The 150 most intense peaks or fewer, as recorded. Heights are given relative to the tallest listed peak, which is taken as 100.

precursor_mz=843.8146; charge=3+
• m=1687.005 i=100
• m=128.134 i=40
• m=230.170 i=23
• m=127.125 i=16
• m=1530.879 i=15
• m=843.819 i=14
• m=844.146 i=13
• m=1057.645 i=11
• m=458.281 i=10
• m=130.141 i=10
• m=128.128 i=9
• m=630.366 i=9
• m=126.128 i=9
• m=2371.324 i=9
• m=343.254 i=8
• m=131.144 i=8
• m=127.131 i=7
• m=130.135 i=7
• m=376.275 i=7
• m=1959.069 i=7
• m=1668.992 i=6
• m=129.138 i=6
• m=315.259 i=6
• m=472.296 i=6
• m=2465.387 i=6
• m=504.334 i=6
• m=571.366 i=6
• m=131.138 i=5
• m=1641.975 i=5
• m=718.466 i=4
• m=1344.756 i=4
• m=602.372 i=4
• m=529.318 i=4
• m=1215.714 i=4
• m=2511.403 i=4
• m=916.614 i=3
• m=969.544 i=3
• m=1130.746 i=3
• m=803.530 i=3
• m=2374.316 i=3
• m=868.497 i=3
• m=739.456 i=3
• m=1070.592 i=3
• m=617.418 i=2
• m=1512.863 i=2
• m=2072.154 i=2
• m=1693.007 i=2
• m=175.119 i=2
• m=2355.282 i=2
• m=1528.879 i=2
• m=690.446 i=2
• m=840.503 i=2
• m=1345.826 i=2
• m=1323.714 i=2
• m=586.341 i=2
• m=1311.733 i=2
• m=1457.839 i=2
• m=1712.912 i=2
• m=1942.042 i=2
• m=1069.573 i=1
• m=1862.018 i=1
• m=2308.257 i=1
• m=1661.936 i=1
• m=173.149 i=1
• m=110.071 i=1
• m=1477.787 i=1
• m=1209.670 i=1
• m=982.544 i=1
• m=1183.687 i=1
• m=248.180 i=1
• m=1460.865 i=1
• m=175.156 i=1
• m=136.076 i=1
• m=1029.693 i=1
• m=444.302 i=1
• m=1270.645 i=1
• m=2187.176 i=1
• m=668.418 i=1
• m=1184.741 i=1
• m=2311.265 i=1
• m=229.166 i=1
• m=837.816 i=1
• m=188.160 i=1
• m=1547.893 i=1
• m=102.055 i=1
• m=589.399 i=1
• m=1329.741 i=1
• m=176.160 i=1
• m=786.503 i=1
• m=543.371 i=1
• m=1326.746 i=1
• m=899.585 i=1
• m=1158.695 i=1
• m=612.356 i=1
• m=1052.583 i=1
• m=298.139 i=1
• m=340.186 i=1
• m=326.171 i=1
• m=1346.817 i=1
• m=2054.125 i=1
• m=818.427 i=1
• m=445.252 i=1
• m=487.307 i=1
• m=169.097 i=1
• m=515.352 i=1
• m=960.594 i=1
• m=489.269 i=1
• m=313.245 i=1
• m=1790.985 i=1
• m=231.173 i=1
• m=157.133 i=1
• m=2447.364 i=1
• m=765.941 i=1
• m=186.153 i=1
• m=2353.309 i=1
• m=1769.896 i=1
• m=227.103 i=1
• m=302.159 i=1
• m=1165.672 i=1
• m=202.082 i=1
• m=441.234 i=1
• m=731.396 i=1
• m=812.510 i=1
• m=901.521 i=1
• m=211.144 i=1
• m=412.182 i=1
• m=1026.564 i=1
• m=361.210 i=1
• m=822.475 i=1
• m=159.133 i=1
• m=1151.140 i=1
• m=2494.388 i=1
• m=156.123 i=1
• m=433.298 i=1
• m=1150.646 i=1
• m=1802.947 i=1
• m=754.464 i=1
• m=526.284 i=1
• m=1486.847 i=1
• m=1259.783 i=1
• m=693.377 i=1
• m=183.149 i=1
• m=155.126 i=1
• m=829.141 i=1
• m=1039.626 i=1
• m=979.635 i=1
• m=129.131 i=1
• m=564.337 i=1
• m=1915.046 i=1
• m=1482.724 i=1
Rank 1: [TMT6plex]-IDLPAENSNSETIIITGK[TMT6plex]R (firm, 99%)
Modified residues: a TMT 6/10/11-plex tag on the N-terminus and a TMT 6/10/11-plex tag on K18
Elemental formula: C104[13C]8H191N27[15N]2O36
Monoisotopic mass: 2528.4216 Da
Bonds covered: 16 of 18
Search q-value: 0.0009
From protein: Vigilin (HDLBP, Q00341)
Measured neutral mass: 2528.422 Da
Stretches of unproven order: N9-S10, G17-K18
Ions assigned: 102.055: immonium E, 126.128: tag reporter, 127.125: tag reporter, 127.131: tag reporter, 128.128: tag reporter, 128.134: tag reporter, 129.131: tag reporter, 129.138: tag reporter, 130.135: tag reporter, 130.141: tag reporter, 131.138: tag reporter, 131.144: tag reporter, 175.119: y(1), 230.170: whole tag, 231.173: whole tag 13C, 298.139: int(PAE), 315.259: a(1), 326.171: int(DLP), 343.254: b(1), 412.182: int(PAEN), 458.281: b(2), 515.352: y(7)(2+), 543.371: a(3), 571.366: b(3), 589.399: y(3), 668.418: b(4), 690.446: y(4), 739.456: b(5), 765.941: y(12)-NH3(2+), 786.503: y(5)-NH3, 803.530: y(5), 822.475: y(13)-H2O(2+), 837.816: p-H2O(3+), 840.503: a(6), 843.819: p(3+), 868.497: b(6), 899.585: y(6)-NH3, 916.614: y(6), 982.544: b(7), 1029.693: y(7), 1069.573: b(8), 1130.746: y(8), 1259.783: y(9), 1270.645: b(10), 1460.865: y(11), 1482.724: b(12)-H2O, 1530.879: y(12)-NH3, 1547.893: y(12), 1661.936: y(13), 1790.985: y(14), 1862.018: y(15), 1942.042: y(16)-NH3, 1959.069: y(16), 2072.154: y(17), 2187.176: y(18)

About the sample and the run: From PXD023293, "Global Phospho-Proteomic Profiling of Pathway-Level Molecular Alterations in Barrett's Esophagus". The sample analysed here came from Homo sapiens. The sample: material: esophageal biopsy; multiplexed: Barrett's esophagus, paired adjacent normal and non-Barrett's control biopsies. The enzyme used for digestion was trypsin. The data come from Q Exactive HF-X. Peaks come from MaxQuant's processed lists, in which most multiply charged fragments are given as 1+.